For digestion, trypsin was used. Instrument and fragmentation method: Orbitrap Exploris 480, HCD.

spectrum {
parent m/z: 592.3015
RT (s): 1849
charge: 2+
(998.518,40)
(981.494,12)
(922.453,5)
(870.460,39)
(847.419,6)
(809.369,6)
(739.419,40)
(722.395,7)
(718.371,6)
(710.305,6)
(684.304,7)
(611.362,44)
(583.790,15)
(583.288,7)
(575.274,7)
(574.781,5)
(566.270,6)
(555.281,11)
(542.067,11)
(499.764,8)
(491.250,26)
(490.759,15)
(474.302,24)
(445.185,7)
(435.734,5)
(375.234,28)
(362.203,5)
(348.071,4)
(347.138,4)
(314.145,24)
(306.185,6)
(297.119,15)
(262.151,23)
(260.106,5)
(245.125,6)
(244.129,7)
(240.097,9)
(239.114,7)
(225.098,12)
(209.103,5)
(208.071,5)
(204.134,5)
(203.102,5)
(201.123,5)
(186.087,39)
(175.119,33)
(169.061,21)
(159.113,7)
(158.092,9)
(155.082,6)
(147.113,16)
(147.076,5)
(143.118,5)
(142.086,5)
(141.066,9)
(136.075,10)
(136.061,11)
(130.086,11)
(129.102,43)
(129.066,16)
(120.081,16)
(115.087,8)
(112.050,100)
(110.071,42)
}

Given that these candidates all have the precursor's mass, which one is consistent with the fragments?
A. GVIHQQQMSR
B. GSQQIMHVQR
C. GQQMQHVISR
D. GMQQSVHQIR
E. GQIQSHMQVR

(C)
How many b and y ions match? 3 for A, 1 for B, 17 for C, 3 for D and 4 for E.

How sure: 0.99
Peak identities: 110.071 = imm H | 158.092 = a2 | 169.061 = b2-NH3 | 175.119 = y1 | 186.087 = b2 | 201.123 = IS internal | 245.125 = y2-NH3 | 260.106 = QM internal | 262.151 = y2 | 297.119 = b3-NH3 | 306.185 = y5++ | 314.145 = b3 | 347.138 = b6-NH3++ | 375.234 = y3 | 435.734 = y7++ | 445.185 = b4 | 474.302 = y4 | 490.759 = y8-H2O++ | 491.250 = y8-NH3++ | 499.764 = y8++ | 555.281 = y9-NH3++ | 583.790 = precursor-NH3++ | 611.362 = y5 | 710.305 = b6 | 722.395 = y6-NH3 | 739.419 = y6 | 809.369 = b7 | 870.460 = y7 | 922.453 = b8 | 981.494 = y8-NH3 | 998.518 = y8